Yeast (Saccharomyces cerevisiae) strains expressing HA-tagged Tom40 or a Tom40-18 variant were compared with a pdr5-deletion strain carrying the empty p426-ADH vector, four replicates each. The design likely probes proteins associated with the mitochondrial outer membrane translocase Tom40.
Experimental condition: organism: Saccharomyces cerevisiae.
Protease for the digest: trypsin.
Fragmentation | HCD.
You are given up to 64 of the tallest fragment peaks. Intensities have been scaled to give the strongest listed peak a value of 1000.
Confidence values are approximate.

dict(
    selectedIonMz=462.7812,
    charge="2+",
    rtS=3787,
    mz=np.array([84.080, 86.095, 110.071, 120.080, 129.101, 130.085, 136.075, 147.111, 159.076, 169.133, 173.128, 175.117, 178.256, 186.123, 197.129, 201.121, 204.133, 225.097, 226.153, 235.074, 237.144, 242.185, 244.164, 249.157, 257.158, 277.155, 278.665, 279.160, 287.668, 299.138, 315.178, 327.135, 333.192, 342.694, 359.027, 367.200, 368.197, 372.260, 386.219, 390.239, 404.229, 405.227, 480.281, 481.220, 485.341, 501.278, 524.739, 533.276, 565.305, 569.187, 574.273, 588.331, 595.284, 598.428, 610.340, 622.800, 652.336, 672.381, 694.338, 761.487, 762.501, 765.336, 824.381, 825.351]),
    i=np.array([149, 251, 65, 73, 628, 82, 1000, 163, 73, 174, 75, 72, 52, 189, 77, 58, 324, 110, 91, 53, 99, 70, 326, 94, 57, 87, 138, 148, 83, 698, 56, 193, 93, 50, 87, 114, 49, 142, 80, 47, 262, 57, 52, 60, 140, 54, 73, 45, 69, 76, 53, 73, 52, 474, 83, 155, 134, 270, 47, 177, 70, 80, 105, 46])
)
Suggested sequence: YYLIKPK (confidence 0.99)
Modifications: none | Formula: C47H73N9O10 | Calculated monoisotopic mass: 923.5480 Da | Mass error: -0.2 ppm | Explained intensity: 50% | Backbone bonds with an ion: 6 of 6
Peak identities: 147.111 [y1], 244.164 [y2], 372.260 [y3], 485.341 [y4], 598.428 [y5], 761.487 [y6], 327.135 [b2], 129.101 [y1-18], 130.085 [y1-17], 226.153 [y2-18], 299.138 [a2], 390.239 [int(YLI)], 84.080 [K-17 immonium], 86.095 [L/I immonium], 136.075 [Y immonium]